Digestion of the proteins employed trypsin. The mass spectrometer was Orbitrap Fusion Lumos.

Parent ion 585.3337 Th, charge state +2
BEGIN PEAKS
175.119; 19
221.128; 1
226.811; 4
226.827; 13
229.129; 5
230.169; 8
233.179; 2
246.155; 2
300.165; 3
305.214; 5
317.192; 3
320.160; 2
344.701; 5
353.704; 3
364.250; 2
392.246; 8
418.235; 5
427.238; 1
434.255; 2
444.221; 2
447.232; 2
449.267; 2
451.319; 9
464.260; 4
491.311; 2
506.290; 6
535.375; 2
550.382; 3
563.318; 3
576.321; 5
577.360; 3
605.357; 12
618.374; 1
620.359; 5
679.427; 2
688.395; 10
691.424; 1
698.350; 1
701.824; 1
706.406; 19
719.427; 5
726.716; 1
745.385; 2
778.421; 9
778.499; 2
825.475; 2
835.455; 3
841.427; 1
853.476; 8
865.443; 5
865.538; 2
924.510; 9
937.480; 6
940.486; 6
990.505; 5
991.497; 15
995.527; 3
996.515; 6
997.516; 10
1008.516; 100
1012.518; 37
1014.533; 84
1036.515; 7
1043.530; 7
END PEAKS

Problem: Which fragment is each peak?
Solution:
  175.119 y1
  229.129 y2-NH3
  246.155 y2
  300.165 y3-NH3
  305.214 tag ion
  317.192 y3
  320.160 TFA internal
  364.250 a1
  392.246 b1
  447.232 y4-NH3
  449.267 b2
  464.260 y4
  506.290 b3
  576.321 p-H2O²⁺
  577.360 a4
  605.357 b4
  688.395 b5-H2O
  706.406 b5
  778.421 y8
  825.475 a6
  835.455 b6-H2O
  853.476 b6
  924.510 b7

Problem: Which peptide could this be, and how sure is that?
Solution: [TMTpro]-SGGVTFAAR (firm)

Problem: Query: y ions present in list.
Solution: y1, y2, y3, y4 and y8.

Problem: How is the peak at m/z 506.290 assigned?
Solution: m/z 506.290 is assigned as b3, that is, the first 3 residues (SGG), charge 1+.